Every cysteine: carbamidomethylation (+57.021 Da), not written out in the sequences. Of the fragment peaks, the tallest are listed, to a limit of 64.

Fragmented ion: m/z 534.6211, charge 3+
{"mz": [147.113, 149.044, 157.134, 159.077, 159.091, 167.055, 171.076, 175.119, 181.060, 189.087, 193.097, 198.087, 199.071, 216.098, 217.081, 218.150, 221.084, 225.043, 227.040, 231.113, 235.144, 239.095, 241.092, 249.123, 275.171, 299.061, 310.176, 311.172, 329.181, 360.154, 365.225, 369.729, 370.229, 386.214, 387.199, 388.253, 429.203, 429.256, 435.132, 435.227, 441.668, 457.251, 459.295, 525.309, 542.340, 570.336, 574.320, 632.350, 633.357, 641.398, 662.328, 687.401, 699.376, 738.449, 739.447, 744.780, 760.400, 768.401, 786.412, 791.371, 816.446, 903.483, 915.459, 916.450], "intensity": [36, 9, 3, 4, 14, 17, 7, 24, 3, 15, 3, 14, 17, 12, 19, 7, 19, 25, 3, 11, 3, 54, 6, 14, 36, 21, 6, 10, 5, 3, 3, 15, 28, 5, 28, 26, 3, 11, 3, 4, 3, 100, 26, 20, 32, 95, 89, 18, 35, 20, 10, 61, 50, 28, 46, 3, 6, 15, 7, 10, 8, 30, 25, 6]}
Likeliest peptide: RASAALESELN(+0.98)AIGAK (secure)
Chemical formula: C67H116N20O25
Monoisotopic mass: 1600.8420 Da
Mass error: -0.4 ppm
Intensity explained: 56%
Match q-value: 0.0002
Protein match: Cytochrome b-c1 complex subunit 1, mitochondrial (ucr-1, P98080)
Protein positions: 94-109
Precursor neutral mass: 1600.841 Da
Residues whose order the peaks leave open: R1-A4
Peak assignments:
ion	m/z
y1	147.113
y2	218.150
y3	275.171
y4	388.253
y5	459.295
y6	574.320
y7	687.401
y8	816.446
y9	903.483
b4	386.214
b5	457.251
b6	570.336
b7	699.376
b8	786.412
b9	915.459
b8-H2O	768.401
a5	429.256
a6	542.340
int AS	159.077
int ES-CO	189.087
int ES-H2O	199.071
int ES	217.081

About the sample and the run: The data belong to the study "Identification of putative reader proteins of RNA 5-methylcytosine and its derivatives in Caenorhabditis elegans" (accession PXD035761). Source organism: Caenorhabditis elegans. Recorded for this sample: material: whole worm lysate, RNA bait pulldown; time: gravid adult; medium: NGM plates with E. coli HB101. Digestion protease: trypsin. Measured on Q Exactive. Note that fragments of known charge are reported as if singly charged.